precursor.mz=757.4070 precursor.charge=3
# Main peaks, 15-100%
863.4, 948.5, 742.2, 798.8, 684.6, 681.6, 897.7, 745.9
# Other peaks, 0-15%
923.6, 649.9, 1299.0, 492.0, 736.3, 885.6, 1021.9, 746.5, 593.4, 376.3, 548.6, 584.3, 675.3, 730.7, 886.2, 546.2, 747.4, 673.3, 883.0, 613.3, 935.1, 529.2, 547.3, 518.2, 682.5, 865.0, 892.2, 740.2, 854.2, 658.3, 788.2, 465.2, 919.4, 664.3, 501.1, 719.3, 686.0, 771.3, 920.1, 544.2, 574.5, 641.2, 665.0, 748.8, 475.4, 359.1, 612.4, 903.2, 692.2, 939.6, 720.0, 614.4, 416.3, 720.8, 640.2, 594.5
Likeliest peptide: NNM(ox)GIEIDPLALFDVHVK(tmt)
Reliability: 99%
Modified residues: oxidation on M3 and a TMT 6/10/11-plex tag on K18; Monoisotopic mass: 2269.1979 Da; Mass error: +0.5 ppm; From protein: Alpha-1,4 glucan phosphorylase (PAPYR_3115, A0ABQ8UUU0); Order taken from the database: M3-G4, P9-V15, V17-K18
Ions assigned: {"y13^2": 863.4, "y11^2": 742.2, "y12^2": 798.8, "y10^2": 684.6, "y16^3": 681.6, "b9-H2O^2": 492.0, "y16^2": 1021.9, "y1 or b3": 376.3, "b10-H2O^2": 548.6, "b6": 675.3, "b5": 546.2, "b5-NH3": 529.2, "b6-NH3": 658.3, "b7": 788.2, "y14^2": 919.4, "y2": 475.4, "y3": 612.4}

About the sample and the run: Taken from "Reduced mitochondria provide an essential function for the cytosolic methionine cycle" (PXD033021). Source organism: Paratrimastix pyriformis. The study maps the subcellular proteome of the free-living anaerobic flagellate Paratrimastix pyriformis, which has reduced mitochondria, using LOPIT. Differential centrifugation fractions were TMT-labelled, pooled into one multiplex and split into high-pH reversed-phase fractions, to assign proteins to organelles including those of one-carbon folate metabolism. Conditions of this sample: material: cells; tmt channels: differential centrifugation subcellular fractions (LOPIT). Protease used: trypsin. The peptide ions were fragmented by CID; the mass spectrometer was Orbitrap Fusion. The fragment scans are low resolution (about ±0.5 m/z).